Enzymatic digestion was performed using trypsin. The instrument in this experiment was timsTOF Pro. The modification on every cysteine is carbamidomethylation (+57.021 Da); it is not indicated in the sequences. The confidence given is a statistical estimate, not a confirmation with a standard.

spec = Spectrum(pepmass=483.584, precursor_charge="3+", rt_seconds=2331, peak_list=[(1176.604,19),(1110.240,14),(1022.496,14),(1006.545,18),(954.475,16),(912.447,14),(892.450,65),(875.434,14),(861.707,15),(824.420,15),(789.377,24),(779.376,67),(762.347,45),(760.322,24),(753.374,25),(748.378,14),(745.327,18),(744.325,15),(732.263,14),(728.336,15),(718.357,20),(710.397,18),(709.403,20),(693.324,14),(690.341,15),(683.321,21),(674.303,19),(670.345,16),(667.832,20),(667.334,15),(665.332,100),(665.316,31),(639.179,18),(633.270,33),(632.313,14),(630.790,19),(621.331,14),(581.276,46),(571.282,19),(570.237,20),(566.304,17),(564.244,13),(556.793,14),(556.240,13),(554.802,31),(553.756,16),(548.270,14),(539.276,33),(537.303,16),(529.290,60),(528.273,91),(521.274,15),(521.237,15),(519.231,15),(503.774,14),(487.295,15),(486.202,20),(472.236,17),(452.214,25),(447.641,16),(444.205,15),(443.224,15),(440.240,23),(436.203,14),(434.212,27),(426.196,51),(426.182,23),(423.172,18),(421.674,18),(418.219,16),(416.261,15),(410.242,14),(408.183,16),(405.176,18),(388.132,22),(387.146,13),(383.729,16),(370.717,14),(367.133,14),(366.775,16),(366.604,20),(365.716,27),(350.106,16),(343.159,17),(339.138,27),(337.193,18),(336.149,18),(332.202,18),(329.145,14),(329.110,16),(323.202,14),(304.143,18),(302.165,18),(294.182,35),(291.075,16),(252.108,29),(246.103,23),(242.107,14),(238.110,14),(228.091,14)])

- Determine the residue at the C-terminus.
  Lysine, written K.

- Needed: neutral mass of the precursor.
  Take the m/z, subtract 1.00728, multiply what remains by 3, and you get 1447.730 Da.

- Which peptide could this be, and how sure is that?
  PSASTLLNHSFFK
Estimated probability: 99%
Next best: none in contention

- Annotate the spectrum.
  665.332: y5 | 528.273: y4 | 779.376: y6 | 892.450: y7 | 426.196: b5-H2O | 762.347: y6-NH3 | 294.182: y2 | 539.276: b6-H2O | 339.138: int. NHS | 486.202: int. NHSF | 667.832: y12-NH3++ | 1176.604: y10-NH3 | 343.159: b4 | 444.205: b5 | 667.334: y12-H2O++ | 519.231: int. HSFF | 875.434: y7-NH3

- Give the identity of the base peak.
  mz=665.332; ion=y5; description=the last 5 residues (HSFFK), charge 1+

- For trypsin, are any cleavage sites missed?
  Missed sites: 0.